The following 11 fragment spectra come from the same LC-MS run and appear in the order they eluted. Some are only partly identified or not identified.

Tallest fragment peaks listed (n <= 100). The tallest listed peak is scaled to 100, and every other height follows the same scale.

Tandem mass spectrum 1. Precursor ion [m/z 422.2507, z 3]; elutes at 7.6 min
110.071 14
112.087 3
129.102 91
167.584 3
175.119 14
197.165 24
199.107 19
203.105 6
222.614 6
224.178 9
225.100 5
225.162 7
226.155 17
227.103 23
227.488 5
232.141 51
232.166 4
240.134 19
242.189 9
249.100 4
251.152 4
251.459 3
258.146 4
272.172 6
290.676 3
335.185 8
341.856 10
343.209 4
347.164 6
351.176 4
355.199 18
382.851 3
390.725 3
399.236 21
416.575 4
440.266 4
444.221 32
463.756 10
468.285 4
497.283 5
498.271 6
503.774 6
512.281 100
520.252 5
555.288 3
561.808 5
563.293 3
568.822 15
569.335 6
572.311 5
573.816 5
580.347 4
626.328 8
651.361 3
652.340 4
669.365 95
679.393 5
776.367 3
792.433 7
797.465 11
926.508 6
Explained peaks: 175.119 (y1), 232.141 (y2), 347.164 (y3), 444.221 (y4), 222.614 (y4²⁺), 572.311 (y5), 669.365 (y6), 335.185 (y6²⁺), 797.465 (y7), 399.236 (y7²⁺), 926.508 (y8), 463.756 (y8²⁺), 512.281 (y9²⁺), 341.856 (y9³⁺), 568.822 (y10²⁺), 242.189 (b2), 468.285 (b4), 555.288 (y5-NH3), 652.340 (y6-NH3), 390.725 (y7-NH3²⁺), 503.774 (y9-NH3²⁺), 224.178 (b2-H2O), 225.162 (b2-NH3), 416.575 (prec-NH3³⁺), 199.107 (int(PE-CO)), 226.155 (int(KP)), 227.103 (int(PE)), 240.134 (int(EK-H2O)), 258.146 (int(EK)), 355.199 (int(PEK)), 580.347 (int(PEKPK)), 112.087 (R-NH3 immonium)
Possible sequences:
- KLPEKPKPN(deam)GR | 0.99
Elemental formula: C56H97N17O16
Calculated mass: 1263.7299 Da
Precursor mass error: +0.3 ppm
Protein match: Metadherin (MTDH, A0A3Q1MQI0)

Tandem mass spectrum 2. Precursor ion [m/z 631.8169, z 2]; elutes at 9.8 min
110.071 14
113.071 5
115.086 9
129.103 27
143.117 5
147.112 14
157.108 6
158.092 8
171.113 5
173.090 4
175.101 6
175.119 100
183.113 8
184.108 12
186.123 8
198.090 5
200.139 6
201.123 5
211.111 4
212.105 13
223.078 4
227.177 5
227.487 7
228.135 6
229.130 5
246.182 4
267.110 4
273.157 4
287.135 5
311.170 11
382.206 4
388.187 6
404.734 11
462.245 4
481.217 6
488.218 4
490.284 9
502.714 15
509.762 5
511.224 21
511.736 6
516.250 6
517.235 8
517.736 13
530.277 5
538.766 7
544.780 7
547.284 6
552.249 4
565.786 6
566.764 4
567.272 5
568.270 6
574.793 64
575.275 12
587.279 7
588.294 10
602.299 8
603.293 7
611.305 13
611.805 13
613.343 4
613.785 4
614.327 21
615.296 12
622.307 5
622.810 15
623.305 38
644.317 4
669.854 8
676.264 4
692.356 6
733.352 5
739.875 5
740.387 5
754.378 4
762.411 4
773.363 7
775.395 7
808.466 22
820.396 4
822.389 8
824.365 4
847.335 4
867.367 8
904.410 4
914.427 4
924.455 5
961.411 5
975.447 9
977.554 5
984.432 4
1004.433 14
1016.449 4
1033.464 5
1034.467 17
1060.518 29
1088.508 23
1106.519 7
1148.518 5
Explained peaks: 175.119 (y1), 490.284 (y4), 733.352 (y6), 511.224 (y8²⁺), 575.275 (y9²⁺), 530.277 (b4), 644.317 (b5), 773.363 (b6), 904.410 (b7), 975.447 (b8), 488.218 (b8²⁺), 1088.508 (b9), 157.108 (y1-H2O), 158.092 (y1-NH3), 602.299 (y5-NH3), 867.367 (y7-NH3), 1004.433 (y8-NH3), 502.714 (y8-NH3²⁺), 566.764 (y9-NH3²⁺), 622.810 (prec-H2O²⁺), 623.305 (prec-NH3²⁺), 110.071 (H immonium)
Possible sequences:
- LKHENEMALR, carrying a sodium ion in place of a proton (+21.982 Da) at an undetermined site | 0.90
Protein match: KRT15 protein (KRT15, Q17QL7)

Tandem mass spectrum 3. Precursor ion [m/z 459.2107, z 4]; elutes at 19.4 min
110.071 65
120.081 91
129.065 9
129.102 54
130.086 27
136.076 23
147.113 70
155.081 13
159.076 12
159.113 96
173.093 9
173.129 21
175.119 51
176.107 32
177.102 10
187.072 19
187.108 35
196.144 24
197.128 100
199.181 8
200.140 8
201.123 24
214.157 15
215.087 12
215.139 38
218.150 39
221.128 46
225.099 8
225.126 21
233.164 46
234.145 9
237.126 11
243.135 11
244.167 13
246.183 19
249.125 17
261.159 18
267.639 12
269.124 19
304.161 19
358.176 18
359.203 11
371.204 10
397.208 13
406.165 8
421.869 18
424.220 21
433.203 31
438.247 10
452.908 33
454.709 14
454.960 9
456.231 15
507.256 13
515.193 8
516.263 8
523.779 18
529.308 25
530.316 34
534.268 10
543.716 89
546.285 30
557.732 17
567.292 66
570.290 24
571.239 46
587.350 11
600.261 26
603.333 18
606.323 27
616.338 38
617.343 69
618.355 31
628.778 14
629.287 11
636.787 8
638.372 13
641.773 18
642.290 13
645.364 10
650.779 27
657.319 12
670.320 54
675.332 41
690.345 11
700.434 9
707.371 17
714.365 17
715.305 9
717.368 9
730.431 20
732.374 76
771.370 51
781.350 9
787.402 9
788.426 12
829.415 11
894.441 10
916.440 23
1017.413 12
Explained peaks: 147.113 (y1), 397.208 (y3), 534.268 (y4), 267.639 (y4²⁺), 421.869 (y10³⁺), 571.239 (b5), 543.716 (b9²⁺), 600.261 (b10²⁺), 650.779 (b11²⁺), 129.102 (y1-H2O), 130.086 (y1-NH3), 516.263 (y4-H2O), 641.773 (b11-H2O²⁺), 215.087 (a2), 454.709 (prec-H2O⁴⁺), 454.960 (prec-NH3⁴⁺), 110.071 (H immonium), 136.076 (Y immonium)
Possible sequences:
- C(pyrocam)VGRDDREDITHSYK | 0.35

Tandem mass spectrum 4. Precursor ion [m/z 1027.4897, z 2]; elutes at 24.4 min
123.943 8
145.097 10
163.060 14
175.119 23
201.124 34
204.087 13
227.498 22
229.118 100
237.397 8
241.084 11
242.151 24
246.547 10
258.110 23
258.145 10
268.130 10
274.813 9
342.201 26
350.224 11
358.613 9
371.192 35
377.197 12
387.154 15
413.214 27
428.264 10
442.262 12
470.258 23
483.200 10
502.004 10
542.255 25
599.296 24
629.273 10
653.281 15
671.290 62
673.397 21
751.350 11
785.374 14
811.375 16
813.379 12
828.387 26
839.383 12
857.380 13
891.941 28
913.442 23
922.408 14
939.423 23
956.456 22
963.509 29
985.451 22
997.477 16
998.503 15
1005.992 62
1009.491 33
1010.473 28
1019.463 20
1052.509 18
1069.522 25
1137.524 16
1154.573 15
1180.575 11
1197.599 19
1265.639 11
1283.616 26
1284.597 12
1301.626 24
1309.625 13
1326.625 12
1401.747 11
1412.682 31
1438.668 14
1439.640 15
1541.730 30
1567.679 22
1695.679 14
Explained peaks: 413.214 (y3), 542.255 (y4), 671.290 (y5), 828.387 (y6), 956.456 (y7), 1069.522 (y8), 1197.599 (y9), 1326.625 (y10), 913.442 (y14²⁺), 229.118 (b2), 342.201 (b3), 470.258 (b4), 599.296 (b5), 857.380 (b7), 985.451 (b8), 258.145 (y2-H2O), 653.281 (y5-H2O), 939.423 (y7-NH3), 1052.509 (y8-NH3), 1180.575 (y9-NH3), 1309.625 (y10-NH3), 1438.668 (y11-NH3), 1567.679 (y12-NH3), 839.383 (b7-H2O), 201.124 (a2), 442.262 (a4), 242.151 (int(LQ)), 258.110 (int(QE)), 371.192 (int(ELQ))
Possible sequences:
- VELQEEEQLQR(cit)EEHEK | 0.90
Elemental formula: C85H136N24O35
Calculated mass: 2052.9600 Da
Precursor mass error: +2.4 ppm
Protein match: Trichohyalin (TCHH, A0A3Q1LZM5)

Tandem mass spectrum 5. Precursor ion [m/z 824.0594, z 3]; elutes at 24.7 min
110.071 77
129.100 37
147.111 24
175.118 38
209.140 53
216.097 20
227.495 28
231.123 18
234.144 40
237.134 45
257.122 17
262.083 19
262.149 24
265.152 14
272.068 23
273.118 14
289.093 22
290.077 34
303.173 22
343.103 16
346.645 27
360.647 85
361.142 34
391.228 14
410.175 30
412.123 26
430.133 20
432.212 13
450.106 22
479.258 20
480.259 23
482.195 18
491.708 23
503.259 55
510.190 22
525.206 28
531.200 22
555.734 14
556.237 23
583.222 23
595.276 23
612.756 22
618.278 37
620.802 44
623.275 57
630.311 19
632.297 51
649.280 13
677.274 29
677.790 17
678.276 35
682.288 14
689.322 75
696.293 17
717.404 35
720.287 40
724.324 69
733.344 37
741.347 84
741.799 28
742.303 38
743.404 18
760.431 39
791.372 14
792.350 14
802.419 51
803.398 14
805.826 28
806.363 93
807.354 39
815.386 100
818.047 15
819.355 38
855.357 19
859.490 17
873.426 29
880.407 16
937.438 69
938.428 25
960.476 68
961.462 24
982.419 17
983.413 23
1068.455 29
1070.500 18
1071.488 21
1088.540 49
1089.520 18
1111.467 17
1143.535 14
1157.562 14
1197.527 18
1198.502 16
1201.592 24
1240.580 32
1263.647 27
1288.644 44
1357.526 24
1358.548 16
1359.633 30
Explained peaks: 147.111 (y1), 234.144 (y2), 760.431 (y7), 859.490 (y8), 237.134 (b2), 583.222 (b5), 720.287 (b6), 360.647 (b6²⁺), 819.355 (b7), 410.175 (b7²⁺), 982.419 (b8), 491.708 (b8²⁺), 555.734 (b9²⁺), 612.756 (b10²⁺), 677.274 (b11²⁺), 741.799 (b12²⁺), 805.826 (b13²⁺), 855.357 (b14²⁺), 129.100 (y1-H2O), 743.404 (y7-NH3), 1157.562 (y20-H2O²⁺), 209.140 (a2), 818.047 (prec-NH3³⁺), 110.071 (H immonium), 556.237 (b9²⁺ M+1), 742.303 (b12²⁺ M+1)
Possible sequences:
- HVDC(cam)AHVYQNEEQVGQ(deam)AIRSK picked at isotope +1 | 0.90
Elemental formula: C103H161N33O36S
Calculated mass: 2468.1503 Da
Protein match: NADP-dependent oxidoreductase domain-containing protein (LOC538060, A0ABI0NIP5)

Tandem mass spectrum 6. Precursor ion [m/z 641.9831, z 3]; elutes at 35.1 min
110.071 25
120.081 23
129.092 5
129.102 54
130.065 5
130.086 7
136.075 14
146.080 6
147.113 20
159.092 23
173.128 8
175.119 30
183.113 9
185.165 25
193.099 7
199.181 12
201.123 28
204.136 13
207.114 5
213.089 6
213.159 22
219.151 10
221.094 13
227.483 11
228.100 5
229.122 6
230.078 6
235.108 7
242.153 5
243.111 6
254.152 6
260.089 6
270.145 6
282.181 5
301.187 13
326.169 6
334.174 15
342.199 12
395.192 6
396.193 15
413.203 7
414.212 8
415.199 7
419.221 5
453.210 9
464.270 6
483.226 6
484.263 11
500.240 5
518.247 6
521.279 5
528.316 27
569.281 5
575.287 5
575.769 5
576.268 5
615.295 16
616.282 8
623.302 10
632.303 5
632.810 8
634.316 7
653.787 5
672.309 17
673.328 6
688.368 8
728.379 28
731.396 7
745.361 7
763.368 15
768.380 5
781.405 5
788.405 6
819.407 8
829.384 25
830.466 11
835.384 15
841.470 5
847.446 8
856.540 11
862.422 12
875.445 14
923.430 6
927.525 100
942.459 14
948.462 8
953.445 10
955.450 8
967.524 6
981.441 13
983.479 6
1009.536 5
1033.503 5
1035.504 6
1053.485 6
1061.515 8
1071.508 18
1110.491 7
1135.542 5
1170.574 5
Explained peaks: 147.113 (y1), 204.136 (y2), 419.221 (y4), 634.316 (y6), 763.368 (y7), 862.422 (y8), 728.379 (b6), 875.445 (b7), 1061.515 (b8), 129.102 (y1-H2O), 130.086 (y1-NH3), 745.361 (y7-H2O), 483.226 (b4-H2O), 847.446 (a7), 120.081 (F immonium), 159.092 (W immonium)
Possible sequences:
- SRQEINFWVESQSQGK picked at isotope +1 | 0.99
Elemental formula: C83H127N25O28
Calculated mass: 1921.9282 Da
Protein match: Serpin family B member 12 (SERPINB12, E1BDF5)

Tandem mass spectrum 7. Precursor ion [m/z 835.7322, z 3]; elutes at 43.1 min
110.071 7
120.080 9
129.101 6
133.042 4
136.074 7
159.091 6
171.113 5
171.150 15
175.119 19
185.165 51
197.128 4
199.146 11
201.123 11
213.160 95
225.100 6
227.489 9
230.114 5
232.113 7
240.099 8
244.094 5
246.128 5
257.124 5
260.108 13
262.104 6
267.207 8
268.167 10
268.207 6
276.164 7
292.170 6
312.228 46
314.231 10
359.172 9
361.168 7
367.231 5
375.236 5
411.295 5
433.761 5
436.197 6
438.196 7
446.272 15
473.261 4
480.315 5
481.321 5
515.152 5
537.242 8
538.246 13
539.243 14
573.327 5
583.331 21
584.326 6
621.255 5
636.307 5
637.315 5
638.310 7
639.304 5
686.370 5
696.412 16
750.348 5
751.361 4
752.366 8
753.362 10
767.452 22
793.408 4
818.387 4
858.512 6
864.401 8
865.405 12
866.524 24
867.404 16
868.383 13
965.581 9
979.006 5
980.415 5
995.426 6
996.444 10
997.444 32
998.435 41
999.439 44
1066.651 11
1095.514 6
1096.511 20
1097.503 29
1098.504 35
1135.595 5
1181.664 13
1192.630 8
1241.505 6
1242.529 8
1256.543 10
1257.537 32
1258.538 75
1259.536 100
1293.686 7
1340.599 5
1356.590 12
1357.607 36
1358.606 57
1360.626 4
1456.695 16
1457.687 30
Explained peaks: 175.119 (y1), 375.236 (y3), 446.272 (y4), 583.331 (y5), 292.170 (y5²⁺), 696.412 (y6), 767.452 (y7), 866.524 (y8), 433.761 (y8²⁺), 965.581 (y9), 1181.664 (y11), 257.124 (b2), 240.099 (b2-NH3), 515.152 (b4-NH3), 110.071 (H immonium), 120.080 (F immonium), 133.042 (C(cam) immonium)
Possible sequences:
- QQN(deam)C(cam)QGGFSSTQDTVVALHALSR | 0.60
- QQNC(cam)QGGFSSTQ(deam)DTVVALHALSR | 0.20
The site of the modification is ambiguous.

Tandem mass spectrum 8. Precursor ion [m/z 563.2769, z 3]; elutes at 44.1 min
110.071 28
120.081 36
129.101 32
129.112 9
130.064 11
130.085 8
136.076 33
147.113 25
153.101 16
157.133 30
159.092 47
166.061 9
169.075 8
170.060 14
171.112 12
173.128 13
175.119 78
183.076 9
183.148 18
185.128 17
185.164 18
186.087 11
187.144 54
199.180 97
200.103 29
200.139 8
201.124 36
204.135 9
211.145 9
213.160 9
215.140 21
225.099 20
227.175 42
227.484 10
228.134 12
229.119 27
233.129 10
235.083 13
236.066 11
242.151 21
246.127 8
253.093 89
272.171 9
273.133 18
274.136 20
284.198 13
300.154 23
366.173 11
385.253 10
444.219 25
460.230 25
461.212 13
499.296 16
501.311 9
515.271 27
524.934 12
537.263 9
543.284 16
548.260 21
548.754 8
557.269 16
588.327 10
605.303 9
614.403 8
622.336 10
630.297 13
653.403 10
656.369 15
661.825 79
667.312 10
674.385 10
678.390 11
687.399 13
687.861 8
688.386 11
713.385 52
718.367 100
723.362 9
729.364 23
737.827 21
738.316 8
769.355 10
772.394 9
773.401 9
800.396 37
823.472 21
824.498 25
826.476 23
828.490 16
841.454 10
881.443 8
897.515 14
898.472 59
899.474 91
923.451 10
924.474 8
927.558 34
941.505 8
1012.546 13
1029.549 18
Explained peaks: -
Possible sequences: not identified

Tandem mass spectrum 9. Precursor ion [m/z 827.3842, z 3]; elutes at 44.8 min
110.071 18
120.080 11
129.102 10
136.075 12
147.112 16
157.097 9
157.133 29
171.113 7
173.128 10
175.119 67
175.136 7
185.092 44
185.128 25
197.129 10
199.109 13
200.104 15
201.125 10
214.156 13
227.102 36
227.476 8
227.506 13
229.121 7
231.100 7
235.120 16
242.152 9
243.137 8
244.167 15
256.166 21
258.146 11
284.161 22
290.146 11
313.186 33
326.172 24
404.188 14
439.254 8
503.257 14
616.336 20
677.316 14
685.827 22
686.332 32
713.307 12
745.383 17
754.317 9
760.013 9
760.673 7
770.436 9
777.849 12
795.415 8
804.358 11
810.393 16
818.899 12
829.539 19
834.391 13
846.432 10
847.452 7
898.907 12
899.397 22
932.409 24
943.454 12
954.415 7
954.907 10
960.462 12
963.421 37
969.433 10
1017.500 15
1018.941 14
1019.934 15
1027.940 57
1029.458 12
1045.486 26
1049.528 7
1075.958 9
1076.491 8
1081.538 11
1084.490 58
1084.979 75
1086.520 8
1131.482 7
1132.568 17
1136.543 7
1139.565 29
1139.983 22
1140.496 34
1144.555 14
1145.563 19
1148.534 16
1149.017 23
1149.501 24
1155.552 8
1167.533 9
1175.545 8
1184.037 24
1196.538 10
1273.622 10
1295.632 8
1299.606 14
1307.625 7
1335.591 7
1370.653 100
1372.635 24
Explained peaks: 175.119 (y1), 290.146 (y2), 404.188 (y3), 503.257 (y4), 616.336 (y5), 745.383 (y6), 846.432 (y7), 960.462 (y8), 1017.500 (y9), 1145.563 (y10), 713.307 (y12²⁺), 777.849 (y13²⁺), 834.391 (y14²⁺), 898.907 (y15²⁺), 963.421 (y16²⁺), 1027.940 (y17²⁺), 1084.490 (y18²⁺), 1148.534 (y19²⁺), 1184.037 (y20²⁺), 185.128 (b2), 313.186 (b3), 1335.591 (b11), 943.454 (y8-NH3), 954.415 (y16-H2O²⁺), 954.907 (y16-NH3²⁺), 1018.941 (y17-H2O²⁺), 1075.958 (y18-NH3²⁺), 1139.983 (y19-NH3²⁺), 157.133 (a2)
Possible sequences:
- IAQLEEELEEEQGNTELVNDR and a sodium ion in place of a proton (+21.982 Da), position not fixed by the fragments | 0.90

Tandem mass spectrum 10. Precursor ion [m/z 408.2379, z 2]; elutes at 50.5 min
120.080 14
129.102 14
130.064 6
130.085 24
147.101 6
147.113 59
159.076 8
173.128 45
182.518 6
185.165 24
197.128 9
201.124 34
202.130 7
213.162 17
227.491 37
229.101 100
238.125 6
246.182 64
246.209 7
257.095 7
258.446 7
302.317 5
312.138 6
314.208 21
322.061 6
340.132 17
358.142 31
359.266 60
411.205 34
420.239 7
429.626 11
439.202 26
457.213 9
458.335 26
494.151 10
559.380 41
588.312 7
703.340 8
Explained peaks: 147.113 (y1), 246.182 (y2), 359.266 (y3), 458.335 (y4), 559.380 (y5), 257.095 (b2), 358.142 (b3), 457.213 (b4), 129.102 (y1-H2O), 130.085 (y1-NH3), 340.132 (b3-H2O), 439.202 (b4-H2O), 229.101 (a2), 173.128 (int(TV-CO)), 185.165 (int(VI-CO)), 201.124 (int(TV)), 213.162 (int(VI)), 314.208 (int(LTV))
Possible sequences:
- C(pyrocam)LTVIVK | 0.75

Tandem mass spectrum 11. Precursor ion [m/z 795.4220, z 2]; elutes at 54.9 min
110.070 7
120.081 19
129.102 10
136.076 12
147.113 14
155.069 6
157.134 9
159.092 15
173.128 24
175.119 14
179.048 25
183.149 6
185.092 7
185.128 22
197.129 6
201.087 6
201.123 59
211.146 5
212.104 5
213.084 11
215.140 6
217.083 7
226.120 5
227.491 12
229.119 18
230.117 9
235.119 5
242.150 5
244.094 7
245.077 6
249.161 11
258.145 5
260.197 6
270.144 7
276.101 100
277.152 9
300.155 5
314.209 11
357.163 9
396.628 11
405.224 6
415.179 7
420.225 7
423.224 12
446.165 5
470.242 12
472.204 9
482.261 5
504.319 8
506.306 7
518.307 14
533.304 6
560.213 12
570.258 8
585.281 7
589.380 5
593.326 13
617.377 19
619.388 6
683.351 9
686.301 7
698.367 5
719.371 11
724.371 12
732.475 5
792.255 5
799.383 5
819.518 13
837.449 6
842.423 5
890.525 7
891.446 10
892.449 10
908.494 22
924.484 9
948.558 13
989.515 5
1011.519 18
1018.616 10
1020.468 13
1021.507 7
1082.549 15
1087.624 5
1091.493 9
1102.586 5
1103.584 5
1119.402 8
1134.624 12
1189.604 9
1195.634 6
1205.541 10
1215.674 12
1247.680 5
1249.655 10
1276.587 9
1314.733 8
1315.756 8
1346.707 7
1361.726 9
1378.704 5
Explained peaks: 179.048 (y1), 276.101 (y2), 1361.726 (y12), 229.119 (b2), 472.204 (b4), 585.281 (b5), 698.367 (b6), 1102.586 (b10), 1215.674 (b11), 1314.733 (b12), 470.242 (y4-H2O), 201.123 (a2), 405.224 (int(PHLG)), 518.307 (int(PHLGL)), 617.377 (int(PHLGLV)), 110.070 (H immonium), 1103.584 (b10 M+1)
Possible sequences:
- DLQDLLPHLGLVPC(cam) | 0.99
Elemental formula: C71H116N18O21S
Calculated mass: 1588.8283 Da
Precursor mass error: +0.7 ppm
Protein match: sn-1-specific diacylglycerol lipase ABHD11 (ABHD11, Q3SZ73)

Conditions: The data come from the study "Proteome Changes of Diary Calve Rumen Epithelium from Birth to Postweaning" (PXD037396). This sample is of Bos taurus origin. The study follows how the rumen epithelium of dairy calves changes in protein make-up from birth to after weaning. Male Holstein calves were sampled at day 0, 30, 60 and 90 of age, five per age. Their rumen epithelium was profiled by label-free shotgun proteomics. The protease used was trypsin. Run on Q Exactive HF, fragmented with HCD.